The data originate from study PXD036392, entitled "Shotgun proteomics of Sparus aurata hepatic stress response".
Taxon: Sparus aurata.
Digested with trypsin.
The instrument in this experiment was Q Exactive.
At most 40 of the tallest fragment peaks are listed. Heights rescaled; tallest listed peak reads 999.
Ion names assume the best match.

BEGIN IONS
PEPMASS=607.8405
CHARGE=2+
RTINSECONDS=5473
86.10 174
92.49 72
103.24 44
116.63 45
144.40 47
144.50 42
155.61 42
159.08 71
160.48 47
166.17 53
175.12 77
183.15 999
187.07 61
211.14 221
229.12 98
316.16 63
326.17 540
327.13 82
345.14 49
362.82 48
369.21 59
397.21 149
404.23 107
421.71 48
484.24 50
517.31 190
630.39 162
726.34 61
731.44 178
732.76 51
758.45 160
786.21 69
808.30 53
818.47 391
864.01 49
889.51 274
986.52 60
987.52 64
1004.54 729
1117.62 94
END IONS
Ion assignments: 175.12 y1 | 404.23 y4 | 517.31 y5 | 630.39 y6 | 731.44 y7 | 818.47 y8 | 889.51 y9 | 1004.54 y10 | 1117.62 y11 | 211.14 b2 | 326.17 b3 | 397.21 b4 | 484.24 b5 | 316.16 y3-NH3 | 986.52 y10-H2O | 987.52 y10-NH3 | 183.15 a2 | 369.21 a4 | 159.08 internal AS | 187.07 internal DA | 229.12 internal LD | 86.10 imm(L/I)
Peptide: PLDASTILASAR (confidence 99%)
Mods: none; Precursor mass error: -0.2 ppm; Explained intensity: 82%; Bond coverage: 9 of 11; From protein: Transketolase (TKTL2, A0A671USA3); Residues: 548-559; Protein's organism: Sparus aurata; Observed mass: 1213.666 Da; Stretches of unproven order: A9-A11